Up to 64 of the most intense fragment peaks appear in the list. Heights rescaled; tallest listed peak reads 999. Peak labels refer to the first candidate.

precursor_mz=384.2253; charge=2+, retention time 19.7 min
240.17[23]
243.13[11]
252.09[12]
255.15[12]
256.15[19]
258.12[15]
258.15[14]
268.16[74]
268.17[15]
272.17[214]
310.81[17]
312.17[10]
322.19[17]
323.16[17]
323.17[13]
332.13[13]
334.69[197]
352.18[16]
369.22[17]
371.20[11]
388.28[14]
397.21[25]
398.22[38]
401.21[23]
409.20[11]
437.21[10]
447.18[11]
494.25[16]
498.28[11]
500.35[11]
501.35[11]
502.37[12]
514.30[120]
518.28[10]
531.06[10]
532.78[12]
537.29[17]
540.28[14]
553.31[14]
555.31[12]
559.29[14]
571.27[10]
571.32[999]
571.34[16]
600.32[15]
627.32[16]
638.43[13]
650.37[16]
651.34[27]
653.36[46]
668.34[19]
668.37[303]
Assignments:
- y2 +PR, 272.17
- y3 +E, 401.21
- y4 +L, 514.30
- y5 +G, 571.32
- y6 +P, 668.37
- y6++, 334.69
- y2-NH3, 255.15
- y5-H2O, 553.31
- y6-H2O, 650.37
- y6-NH3, 651.34
- int LE, 243.13
- int PGLE, 397.21
Rank 1: VPGLEPR (prob. 99%)
Elemental formula: C34H58N10O10
Share of listed intensity explained: 74%
Cleavages seen: 5 of 6
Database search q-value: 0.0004
Protein: Endonuclease/exonuclease/phosphatase family protein (CCNA_00557, A0A0H3C408)
Species: Caulobacter vibrioides
Precursor neutral mass: 766.436 Da
Order not fixed by the main ion series: P6-R7

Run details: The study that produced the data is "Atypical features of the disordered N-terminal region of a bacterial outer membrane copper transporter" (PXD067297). Derived from Caulobacter vibrioides NA1000. Recorded for this sample: strain: NA1000; medium: PYE. Proteins were subjected to digestion with trypsin. Analysis was carried out on timsTOF Pro.